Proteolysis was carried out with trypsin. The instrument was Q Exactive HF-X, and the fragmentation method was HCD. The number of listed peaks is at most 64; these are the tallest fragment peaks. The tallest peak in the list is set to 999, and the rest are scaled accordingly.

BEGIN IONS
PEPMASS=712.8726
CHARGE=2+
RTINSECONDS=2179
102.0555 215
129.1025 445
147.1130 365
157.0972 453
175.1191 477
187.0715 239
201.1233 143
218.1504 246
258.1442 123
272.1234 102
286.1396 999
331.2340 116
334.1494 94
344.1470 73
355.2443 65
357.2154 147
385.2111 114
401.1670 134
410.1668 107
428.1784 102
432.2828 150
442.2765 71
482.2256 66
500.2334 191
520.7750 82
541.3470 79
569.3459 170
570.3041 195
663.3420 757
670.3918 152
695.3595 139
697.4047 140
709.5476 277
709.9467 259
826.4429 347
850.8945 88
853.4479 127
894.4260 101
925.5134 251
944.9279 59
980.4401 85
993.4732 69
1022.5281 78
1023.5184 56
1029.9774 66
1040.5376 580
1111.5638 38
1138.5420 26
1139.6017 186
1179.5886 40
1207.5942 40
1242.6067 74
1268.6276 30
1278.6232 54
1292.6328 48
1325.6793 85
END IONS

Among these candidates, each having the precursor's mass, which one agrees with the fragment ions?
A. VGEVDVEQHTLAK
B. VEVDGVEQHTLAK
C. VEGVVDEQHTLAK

VGEVDVEQHTLAK, option A. b and y ions matched: 22 for A, 14 for B and 18 for C.

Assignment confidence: secure
Assignments:
147.1130  y1
218.1504  y2
331.2340  y3
432.2828  y4
569.3459  y5
697.4047  y6
826.4429  y7
925.5134  y8
1040.5376  y9
520.7750  y9^2
1139.6017  y10
570.3041  y10^2
1268.6276  y11
1325.6793  y12
663.3420  y12^2
157.0972  b2
286.1396  b3
385.2111  b4
500.2334  b5
993.4732  b9
1207.5942  b11
1278.6232  b12
201.1233  y2-NH3
1022.5281  y9-H2O
1023.5184  y9-NH3
482.2256  b5-H2O
129.1025  a2
258.1442  a3
357.2154  a4
187.0715  int. GE
344.1470  int. EVD
401.1670  int. GEVD
102.0555  imm(E)